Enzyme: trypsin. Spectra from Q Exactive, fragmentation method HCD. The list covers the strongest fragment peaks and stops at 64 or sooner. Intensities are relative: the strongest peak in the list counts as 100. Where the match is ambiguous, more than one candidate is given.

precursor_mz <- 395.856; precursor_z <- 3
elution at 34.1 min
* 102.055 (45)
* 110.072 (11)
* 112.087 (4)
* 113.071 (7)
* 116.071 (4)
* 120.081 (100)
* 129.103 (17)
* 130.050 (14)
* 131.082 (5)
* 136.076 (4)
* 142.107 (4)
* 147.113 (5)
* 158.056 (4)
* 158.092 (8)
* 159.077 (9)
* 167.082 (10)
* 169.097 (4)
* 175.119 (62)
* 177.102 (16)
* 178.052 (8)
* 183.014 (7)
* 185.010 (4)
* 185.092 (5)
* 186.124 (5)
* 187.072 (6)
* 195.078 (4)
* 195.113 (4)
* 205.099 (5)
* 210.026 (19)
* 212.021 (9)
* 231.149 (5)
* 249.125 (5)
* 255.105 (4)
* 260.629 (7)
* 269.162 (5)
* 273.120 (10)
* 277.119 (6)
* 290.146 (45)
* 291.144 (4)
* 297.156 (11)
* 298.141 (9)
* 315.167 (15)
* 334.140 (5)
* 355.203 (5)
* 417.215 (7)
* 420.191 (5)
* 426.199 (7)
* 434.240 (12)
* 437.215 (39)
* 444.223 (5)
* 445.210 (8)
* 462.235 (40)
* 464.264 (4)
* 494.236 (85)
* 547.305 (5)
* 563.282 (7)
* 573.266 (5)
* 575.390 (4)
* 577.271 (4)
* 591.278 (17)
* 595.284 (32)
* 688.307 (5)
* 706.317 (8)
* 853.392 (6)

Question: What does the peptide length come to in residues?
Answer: 10 residues in total.

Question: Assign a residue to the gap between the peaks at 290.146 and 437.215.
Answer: The peaks are 147.069 apart, matching phenylalanine (F) with residue mass 147.068.

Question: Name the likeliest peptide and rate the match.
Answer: KGEFETGFDR
P(correct): 0.99

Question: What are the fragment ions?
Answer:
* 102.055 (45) imm E
* 110.072 (11) ?
* 112.087 (4) imm R-NH3
* 113.071 (7) ?
* 116.071 (4) ?
* 120.081 (100) imm F
* 129.103 (17) ?
* 130.050 (14) ?
* 131.082 (5) internal TG-CO
* 136.076 (4) ?
* 142.107 (4) ?
* 147.113 (5) ?
* 158.056 (4) ?
* 158.092 (8) y1-NH3+
* 159.077 (9) internal TG
* 167.082 (10) ?
* 169.097 (4) b2-NH3+
* 175.119 (62) y1+
* 177.102 (16) internal GF-CO
* 178.052 (8) ?
* 183.014 (7) ?
* 185.010 (4) ?
* 185.092 (5) ?
* 186.124 (5) b2+
* 187.072 (6) internal GE
* 195.078 (4) ?
* 195.113 (4) ?
* 205.099 (5) internal GF
* 210.026 (19) ?
* 212.021 (9) ?
* 231.149 (5) ?
* 249.125 (5) internal EF-CO
* 255.105 (4) ?
* 260.629 (7) ?
* 269.162 (5) ?
* 273.120 (10) y2-NH3+
* 277.119 (6) internal EF
* 290.146 (45) y2+
* 291.144 (4) ?
* 297.156 (11) b3-H2O+
* 298.141 (9) ?
* 315.167 (15) b3+
* 334.140 (5) internal GEF
* 355.203 (5) ?
* 417.215 (7) ?
* 420.191 (5) y3-NH3+
* 426.199 (7) ?
* 434.240 (12) a4+
* 437.215 (39) y3+
* 444.223 (5) b4-H2O+
* 445.210 (8) b4-NH3+
* 462.235 (40) b4+
* 464.264 (4) ?
* 494.236 (85) y4+
* 547.305 (5) ?
* 563.282 (7) a5+
* 573.266 (5) b5-H2O+
* 575.390 (4) ?
* 577.271 (4) y5-H2O+
* 591.278 (17) b5+
* 595.284 (32) y5+
* 688.307 (5) ?
* 706.317 (8) y6-H2O+
* 853.392 (6) y7-H2O+

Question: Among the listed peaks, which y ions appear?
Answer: y1, y2, y3, y4 and y5.

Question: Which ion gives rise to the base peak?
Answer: m/z 120.081 is assigned as imm F, that is, the immonium ion of phenylalanine.